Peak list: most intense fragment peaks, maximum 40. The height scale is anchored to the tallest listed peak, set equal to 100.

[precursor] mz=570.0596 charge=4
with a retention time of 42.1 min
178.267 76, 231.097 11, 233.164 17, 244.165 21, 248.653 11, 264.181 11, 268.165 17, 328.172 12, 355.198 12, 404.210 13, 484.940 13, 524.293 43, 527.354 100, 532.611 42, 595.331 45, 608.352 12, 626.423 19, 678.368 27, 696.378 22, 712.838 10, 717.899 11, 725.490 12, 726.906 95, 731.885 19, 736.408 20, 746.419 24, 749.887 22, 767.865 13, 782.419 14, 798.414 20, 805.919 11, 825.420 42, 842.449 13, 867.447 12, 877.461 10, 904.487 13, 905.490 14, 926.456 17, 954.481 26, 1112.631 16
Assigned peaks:
ion	m/z
y5	527.354
y5++	264.181
y6	626.423
y7	725.490
y11	1112.631
y14++	726.906
y14+++	484.940
y17++	877.461
b3	328.172
b5	524.293
b6	595.331
b7	696.378
b8	825.420
y14-H2O++	717.899
y15-H2O++	782.419
b8-H2O++	404.210
b15-H2O++	767.865
internal TE	231.097
internal PVA	268.165
Peptide: NRGPVATEPDKDQGSVVPGLLK
P(correct): 0.90
Also possible: none in contention
Modified residues: none; Chemical formula: C98H165N29O33; Mass error: -1.4 ppm; Cleavages seen: 9 of 21; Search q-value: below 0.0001; Protein match: Microtubule associated protein 6 (MAP6, A0A8I5NZJ8); Precursor neutral mass: 2276.209 Da; Order not fixed by the main ion series: N1-G3, P4-V5, P9-K11, D12-S15, P18-K22

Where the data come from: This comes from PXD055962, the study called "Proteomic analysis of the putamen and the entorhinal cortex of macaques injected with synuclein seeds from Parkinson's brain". Recorded for this sample: organism: Papio (baboon). Proteins were subjected to digestion with trypsin. Acquired on Orbitrap Fusion Lumos with HCD.